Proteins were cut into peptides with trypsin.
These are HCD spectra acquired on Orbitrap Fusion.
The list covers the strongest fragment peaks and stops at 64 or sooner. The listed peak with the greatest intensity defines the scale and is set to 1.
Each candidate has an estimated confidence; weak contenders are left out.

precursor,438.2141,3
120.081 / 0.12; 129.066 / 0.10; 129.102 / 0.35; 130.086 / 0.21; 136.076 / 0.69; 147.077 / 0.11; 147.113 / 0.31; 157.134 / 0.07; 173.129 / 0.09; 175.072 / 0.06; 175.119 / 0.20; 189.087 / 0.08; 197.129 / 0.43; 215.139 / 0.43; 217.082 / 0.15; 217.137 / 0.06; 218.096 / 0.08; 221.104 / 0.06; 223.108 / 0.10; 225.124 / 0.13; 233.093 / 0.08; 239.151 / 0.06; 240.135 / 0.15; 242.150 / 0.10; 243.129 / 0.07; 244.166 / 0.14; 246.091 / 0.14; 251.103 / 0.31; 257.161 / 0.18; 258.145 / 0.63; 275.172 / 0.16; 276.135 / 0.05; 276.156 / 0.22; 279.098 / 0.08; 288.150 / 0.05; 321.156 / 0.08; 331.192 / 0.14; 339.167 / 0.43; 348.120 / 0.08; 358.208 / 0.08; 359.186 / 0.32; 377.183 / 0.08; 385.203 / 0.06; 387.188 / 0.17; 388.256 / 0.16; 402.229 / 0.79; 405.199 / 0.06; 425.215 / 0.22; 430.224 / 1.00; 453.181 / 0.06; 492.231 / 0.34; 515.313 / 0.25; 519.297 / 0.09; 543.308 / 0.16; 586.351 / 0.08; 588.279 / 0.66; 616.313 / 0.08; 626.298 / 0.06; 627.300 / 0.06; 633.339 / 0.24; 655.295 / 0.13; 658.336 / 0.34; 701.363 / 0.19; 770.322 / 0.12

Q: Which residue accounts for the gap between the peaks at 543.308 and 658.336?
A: The residue mass of aspartate (D) is 115.027, which matches the gap of 115.028.

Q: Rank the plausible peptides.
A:
#1 RMAALDYSEEK [99%]

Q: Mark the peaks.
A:
147.113,y1
276.156,y2
405.199,y3
492.231,y4
655.295,y5
770.322,y6
288.150,b2
359.186,b3
430.224,b4
543.308,b5
658.336,b6
129.102,y1-H2O
130.086,y1-NH3
258.145,y2-H2O
387.188,y3-H2O
321.156,b6-NH3++
331.192,a3
402.229,a4
515.313,a5
136.076,Y immonium